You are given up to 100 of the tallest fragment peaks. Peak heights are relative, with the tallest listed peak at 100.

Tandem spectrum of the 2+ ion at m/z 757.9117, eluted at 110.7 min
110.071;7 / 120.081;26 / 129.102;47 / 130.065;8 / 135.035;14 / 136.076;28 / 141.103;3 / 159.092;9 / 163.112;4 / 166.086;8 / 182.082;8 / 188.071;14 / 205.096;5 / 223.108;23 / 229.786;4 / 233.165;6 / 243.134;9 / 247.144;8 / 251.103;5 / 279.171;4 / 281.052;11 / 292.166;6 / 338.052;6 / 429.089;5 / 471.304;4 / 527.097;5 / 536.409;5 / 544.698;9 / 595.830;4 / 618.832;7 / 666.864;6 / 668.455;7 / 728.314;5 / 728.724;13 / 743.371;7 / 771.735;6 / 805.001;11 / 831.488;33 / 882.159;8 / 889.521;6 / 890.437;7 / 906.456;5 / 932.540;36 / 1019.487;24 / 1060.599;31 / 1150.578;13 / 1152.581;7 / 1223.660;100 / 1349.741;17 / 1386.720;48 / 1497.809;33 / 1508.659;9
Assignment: KYYQTPRLWLF (0.99)
Mods: none | Molecular formula: C76H107N17O16 | Share of listed intensity explained: 49% | Backbone bonds with an ion: 7 of 10 | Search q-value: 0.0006 | Protein match: Ubiquitin-like-conjugating enzyme ATG3 (ATG3, Q9NT62) | Location: 208-218 | Protein's organism: Homo sapiens | Measured neutral mass: 1513.809 Da | Order not fixed by the main ion series: P6-W9
Peak assignments: imm(F) 120.081; imm(Y) 136.076; imm(W) 159.092; y1 166.086; y2 279.171; b2 292.166; b9++ 618.832; b10-NH3++ 666.864; y6 831.488; y7 932.540; y8 1060.599; y9 1223.660; b10 1349.741; y10 1386.720

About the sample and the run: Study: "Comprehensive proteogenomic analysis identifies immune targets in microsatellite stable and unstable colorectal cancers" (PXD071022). The sample material stems from Homo sapiens. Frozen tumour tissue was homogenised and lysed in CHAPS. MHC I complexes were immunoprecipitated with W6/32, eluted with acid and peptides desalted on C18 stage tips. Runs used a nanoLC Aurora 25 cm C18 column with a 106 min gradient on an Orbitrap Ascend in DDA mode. Experimental condition: material: primary tumor tissue (colon); clinical group: colorectal adenocarcinoma; extract: HLA class I peptides (W6/32 immunoprecipitation). Undigested sample; no protease applied. What were the spectra measured on? Orbitrap Ascend.